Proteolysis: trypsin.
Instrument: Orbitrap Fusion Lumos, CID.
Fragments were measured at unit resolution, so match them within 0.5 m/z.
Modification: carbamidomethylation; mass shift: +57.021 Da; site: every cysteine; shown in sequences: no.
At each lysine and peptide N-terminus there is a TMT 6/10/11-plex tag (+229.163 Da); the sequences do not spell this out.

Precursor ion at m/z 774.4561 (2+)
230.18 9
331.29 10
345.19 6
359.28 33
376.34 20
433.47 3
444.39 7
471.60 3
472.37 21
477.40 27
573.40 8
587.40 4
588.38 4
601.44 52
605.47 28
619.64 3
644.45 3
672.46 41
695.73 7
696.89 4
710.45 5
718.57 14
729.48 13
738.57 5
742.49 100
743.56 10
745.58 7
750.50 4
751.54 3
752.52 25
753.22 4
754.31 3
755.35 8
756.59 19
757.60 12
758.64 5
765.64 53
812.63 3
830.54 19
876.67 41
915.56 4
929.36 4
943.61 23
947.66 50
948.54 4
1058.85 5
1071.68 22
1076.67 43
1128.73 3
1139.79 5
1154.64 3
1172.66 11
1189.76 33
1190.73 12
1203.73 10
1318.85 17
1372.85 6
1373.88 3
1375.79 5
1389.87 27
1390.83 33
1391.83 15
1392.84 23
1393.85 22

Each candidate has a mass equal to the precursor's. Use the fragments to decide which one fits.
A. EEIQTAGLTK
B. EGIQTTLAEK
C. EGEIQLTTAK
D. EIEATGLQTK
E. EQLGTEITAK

D, that is, EIEATGLQTK.

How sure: very high
Fragment ions: 376.34: y1, 477.40: y2, 605.47: y3, 718.57: y4, 876.67: y6, 947.66: y7, 1076.67: y8, 1189.76: y9, 359.28: b1, 472.37: b2, 601.44: b3, 672.46: b4, 830.54: b6, 943.61: b7, 1071.68: b8, 1172.66: b9, 587.40: y3-H2O, 755.35: b5-H2O, 812.63: b6-H2O, 1154.64: b9-H2O, 331.29: a1, 444.39: a2, 573.40: a3, 644.45: a4, 745.58: a5, 915.56: a7, 765.64: prec-H2O^2+, 948.54: y7 isotope, 1190.73: y9 isotope